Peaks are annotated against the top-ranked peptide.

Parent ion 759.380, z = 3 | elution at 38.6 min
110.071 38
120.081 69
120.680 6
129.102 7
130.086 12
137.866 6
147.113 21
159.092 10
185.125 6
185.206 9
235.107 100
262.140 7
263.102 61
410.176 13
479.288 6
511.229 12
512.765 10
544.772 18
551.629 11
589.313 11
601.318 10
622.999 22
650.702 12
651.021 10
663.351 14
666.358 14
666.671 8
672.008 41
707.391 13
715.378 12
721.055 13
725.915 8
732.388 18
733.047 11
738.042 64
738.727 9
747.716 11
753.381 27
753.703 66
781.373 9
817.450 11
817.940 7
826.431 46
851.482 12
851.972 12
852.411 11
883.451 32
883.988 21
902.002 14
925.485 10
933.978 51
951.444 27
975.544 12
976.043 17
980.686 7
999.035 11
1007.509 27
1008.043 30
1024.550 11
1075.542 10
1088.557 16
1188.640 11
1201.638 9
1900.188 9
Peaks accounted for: 147.113 is y1+; 262.140 is y2+; 951.444 is y8+; 707.391 is y12++; 883.451 is y15++; 933.978 is y16++; 1007.509 is y17++; 672.008 is y17+++; 263.102 is b2+; 410.176 is b3+; 1075.542 is b9+; 826.431 is b14++; 129.102 is y1-H2O+; 130.086 is y1-NH3+; 817.450 is b14-H2O++; 817.940 is b14-NH3++; 925.485 is b16-H2O++; 235.107 is a2+; 738.042 is precursor-CH4SO+++; 753.381 is precursor-H2O+++; 753.703 is precursor-NH3+++; 110.071 is H immonium; 120.081 is F immonium
Potential peptides:
  DFFTNHTLVLHVARSEM[+15.9949]DK | 99%
Chemical formula: C100H154N28O31S; Calculated mass: 2275.1056 Da; Matched intensity: 61%; Cleavages seen: 9 of 18; Protein: Protein-arginine deiminase type-4 (PADI4, Q9UM07); Protein positions: 192-210; Organism: Homo sapiens; Residues whose order the peaks leave open: D1-F2, N5-T7, L8-V9, L10-H11, V12-R14, S15-M17

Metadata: Source organism: Homo sapiens. Protease used: trypsin. Fragmentation was carried out by HCD.